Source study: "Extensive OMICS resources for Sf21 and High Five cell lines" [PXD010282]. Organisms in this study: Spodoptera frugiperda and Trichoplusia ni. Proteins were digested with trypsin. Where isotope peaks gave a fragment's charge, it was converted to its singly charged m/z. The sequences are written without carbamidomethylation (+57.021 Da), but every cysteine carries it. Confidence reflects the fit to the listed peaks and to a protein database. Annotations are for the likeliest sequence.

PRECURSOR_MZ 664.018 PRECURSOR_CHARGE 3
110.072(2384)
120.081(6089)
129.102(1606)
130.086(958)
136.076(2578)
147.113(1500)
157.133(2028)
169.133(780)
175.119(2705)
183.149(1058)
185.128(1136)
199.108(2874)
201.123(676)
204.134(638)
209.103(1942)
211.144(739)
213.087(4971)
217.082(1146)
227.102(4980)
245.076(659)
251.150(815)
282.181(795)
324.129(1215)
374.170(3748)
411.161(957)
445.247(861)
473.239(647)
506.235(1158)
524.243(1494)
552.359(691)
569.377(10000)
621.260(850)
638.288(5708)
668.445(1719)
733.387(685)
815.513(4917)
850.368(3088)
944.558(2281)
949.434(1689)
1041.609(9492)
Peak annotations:
110.072,Imm-H
120.081,Imm-F
157.133,internal LA-CO
175.119,y1
183.149,internal PL-CO
185.128,internal LA
199.108,internal PE-CO
201.123,internal SL
209.103,b2
211.144,internal PL
213.087,internal PD
227.102,internal PE
282.181,internal PLA
324.129,b3
374.170,internal PEF
411.161,b4
473.239,internal VPEF
506.235,b5-H2O
524.243,b5
569.377,y5
621.260,b6-NH3
638.288,b6
668.445,y6
815.513,y7
850.368,b8
944.558,y8
949.434,b9
1041.609,y9
Proposed peptide: AHDSLNPDVPEFVPLALR
Reliability: 0.99
Molecular formula: C90H140N24O27 | Residues whose order the peaks leave open: A1-H2, P7-D8, P14-L17